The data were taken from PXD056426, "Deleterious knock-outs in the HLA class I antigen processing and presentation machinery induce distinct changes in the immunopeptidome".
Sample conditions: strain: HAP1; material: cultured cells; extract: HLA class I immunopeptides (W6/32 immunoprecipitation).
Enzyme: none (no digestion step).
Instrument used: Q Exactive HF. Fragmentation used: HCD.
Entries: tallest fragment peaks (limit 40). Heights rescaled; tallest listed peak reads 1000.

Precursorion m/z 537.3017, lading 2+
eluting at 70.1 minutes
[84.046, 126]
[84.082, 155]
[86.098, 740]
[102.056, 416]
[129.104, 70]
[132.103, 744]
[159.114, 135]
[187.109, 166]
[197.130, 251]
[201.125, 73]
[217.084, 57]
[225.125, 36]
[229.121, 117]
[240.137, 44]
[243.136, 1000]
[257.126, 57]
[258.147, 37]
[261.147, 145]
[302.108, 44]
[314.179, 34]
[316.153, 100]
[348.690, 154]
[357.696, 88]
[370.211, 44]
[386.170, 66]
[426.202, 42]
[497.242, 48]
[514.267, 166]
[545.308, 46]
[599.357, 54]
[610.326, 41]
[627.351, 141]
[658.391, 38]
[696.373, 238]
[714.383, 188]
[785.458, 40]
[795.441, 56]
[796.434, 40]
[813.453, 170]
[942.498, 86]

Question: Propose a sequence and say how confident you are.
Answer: KEANAISVEL
How sure: 99%

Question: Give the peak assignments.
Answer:
E-H2O immonium: 84.046
K-NH3 immonium: 84.082
L/I immonium: 86.098
E immonium: 102.056
y1: 132.103
int(SV-CO): 159.114
int(SV): 187.109
int(IS): 201.125
int(VE): 229.121
b2-H2O: 240.137
y2-H2O: 243.136
int(ANA): 257.126
b2: 258.147
y2: 261.147
b6++: 314.179
int(SVE): 316.153
b7-H2O++: 348.690
b7++: 357.696
int(ANAI): 370.211
int(EANA): 386.170
b4-NH3: 426.202
b5-NH3: 497.242
b5: 514.267
a6: 599.357
b6-NH3: 610.326
b6: 627.351
b7-H2O: 696.373
b7: 714.383
a8: 785.458
b8-H2O: 795.441
b8-NH3: 796.434
b8: 813.453
b9: 942.498